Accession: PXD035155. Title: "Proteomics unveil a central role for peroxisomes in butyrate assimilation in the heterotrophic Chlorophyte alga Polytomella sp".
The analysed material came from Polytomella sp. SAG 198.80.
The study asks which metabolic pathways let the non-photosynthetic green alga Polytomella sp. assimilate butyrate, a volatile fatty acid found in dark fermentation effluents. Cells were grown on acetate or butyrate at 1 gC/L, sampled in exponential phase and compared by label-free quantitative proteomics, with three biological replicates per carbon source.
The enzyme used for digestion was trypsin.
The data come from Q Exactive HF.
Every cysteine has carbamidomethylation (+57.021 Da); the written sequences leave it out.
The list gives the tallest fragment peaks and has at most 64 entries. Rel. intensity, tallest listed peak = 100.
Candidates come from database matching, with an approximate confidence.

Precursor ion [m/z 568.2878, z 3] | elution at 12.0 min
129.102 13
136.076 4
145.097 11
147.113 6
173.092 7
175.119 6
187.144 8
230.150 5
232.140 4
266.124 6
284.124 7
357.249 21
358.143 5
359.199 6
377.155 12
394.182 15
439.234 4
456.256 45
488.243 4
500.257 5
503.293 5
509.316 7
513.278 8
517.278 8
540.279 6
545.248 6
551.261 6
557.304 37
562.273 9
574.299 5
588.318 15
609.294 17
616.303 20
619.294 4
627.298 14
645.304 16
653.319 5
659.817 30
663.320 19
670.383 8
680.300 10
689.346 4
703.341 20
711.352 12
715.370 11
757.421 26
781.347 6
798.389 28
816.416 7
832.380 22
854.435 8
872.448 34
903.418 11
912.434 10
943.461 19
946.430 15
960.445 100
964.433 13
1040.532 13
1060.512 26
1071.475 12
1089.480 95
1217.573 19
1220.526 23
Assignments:
175.119,y1 +R
456.256,y4 +PSP
557.304,y5 +T
670.383,y6 +L
757.421,y7 +S
872.448,y8 +D
1040.532,y10 +PA
266.124,b2 +QH
394.182,b3 +Q
562.273,b5 +PA
663.320,b6 +T
946.430,b9 +PAD
540.279,y5-NH3
854.435,y8-H2O
377.155,b3-NH3
545.248,b5-NH3
645.304,b6-H2O
284.124,PAD internal
Peptide: QHQPATPADSLTPSPR
Probability correct: 99%
Lower-ranked matches: n/a
Modifications: none
Mass error: -1.1 ppm
Bond coverage: 10 of 15
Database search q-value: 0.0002
Measured neutral mass: 1701.842 Da